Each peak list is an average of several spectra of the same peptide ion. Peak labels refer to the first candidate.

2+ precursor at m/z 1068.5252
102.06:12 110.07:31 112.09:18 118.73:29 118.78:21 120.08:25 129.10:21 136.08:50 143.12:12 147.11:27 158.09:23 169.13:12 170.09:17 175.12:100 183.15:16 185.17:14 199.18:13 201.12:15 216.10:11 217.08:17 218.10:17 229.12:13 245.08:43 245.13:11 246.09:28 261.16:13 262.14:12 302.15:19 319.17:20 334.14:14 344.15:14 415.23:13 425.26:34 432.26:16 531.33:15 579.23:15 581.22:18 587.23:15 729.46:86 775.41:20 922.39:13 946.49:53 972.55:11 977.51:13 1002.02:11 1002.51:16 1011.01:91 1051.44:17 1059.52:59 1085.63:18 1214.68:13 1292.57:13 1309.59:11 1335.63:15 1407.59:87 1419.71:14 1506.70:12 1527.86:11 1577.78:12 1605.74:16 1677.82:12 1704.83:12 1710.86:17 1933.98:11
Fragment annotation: 102.06 E immonium; 112.09 R-NH3 immonium; 158.09 y1-NH3; 175.12 y1; 201.12 internal EV-CO; 217.08 a2; 229.12 internal EV; 245.08 b2; 245.13 y2-NH3; 302.15 y3-NH3; 319.17 y3; 344.15 b3; 415.23 y4-NH3; 432.26 y4; 531.33 y5; 587.23 b5; 729.46 y7; 775.41 y15++; 922.39 b8; 946.49 y18++; 972.55 y10; 1002.02 y19-H2O++; 1002.51 y19-NH3++; 1011.01 y19++; 1051.44 b9; 1059.52 prec-H2O++; 1085.63 y11; 1214.68 y12; 1292.57 b12; 1407.59 b13; 1419.71 y14-NH3; 1605.74 b15; 1704.83 b16
Rank 1: DEVNELAEELGADVVVIGSR with a sodium ion in place of a proton (+21.982 Da) (unlocalised)
Probability: 99%
From protein: Universal stress protein UP12 (uspG, P39177) | Residues: 95-114

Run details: Sample organism: Escherichia coli. The fragments were produced by HCD.